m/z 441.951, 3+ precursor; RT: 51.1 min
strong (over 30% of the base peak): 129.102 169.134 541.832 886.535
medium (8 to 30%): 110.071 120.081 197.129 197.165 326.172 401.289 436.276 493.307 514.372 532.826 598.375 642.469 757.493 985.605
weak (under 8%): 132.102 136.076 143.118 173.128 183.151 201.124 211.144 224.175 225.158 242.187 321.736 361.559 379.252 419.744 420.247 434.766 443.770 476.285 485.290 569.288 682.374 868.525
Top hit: KLPVEDKIRII
ID confidence: 99%
Not ruled out: nothing close
Calculated mass: 1322.8286 Da
Matched intensity: 66%
Neutral mass: 1322.831 Da
Stretches of unproven order: R9-I10
Labelled peaks: {"y1": 132.102, "y3": 401.289, "y4": 514.372, "y5": 642.469, "y5++": 321.736, "y6": 757.493, "y6++": 379.252, "y7": 886.535, "y7++": 443.770, "y8": 985.605, "y8++": 493.307, "y9++": 541.832, "y9+++": 361.559, "y10++": 598.375, "b2": 242.187, "b6": 682.374, "y7-H2O": 868.525, "y7-H2O++": 434.766, "y9-H2O++": 532.826, "b2-H2O": 224.175, "b2-NH3": 225.158, "b4-NH3++": 211.144, "parent-NH3+++": 436.276, "int PV-CO": 169.134, "int PV": 197.129, "int PVE": 326.172}

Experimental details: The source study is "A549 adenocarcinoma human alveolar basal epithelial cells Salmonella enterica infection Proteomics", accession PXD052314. The study covers Escherichia coli and Homo sapiens. Sample conditions: strain: A549; material: cells. The analysis was done without digesting the sample with a protease. Which instrument and fragmentation? Orbitrap Exploris 480 and HCD.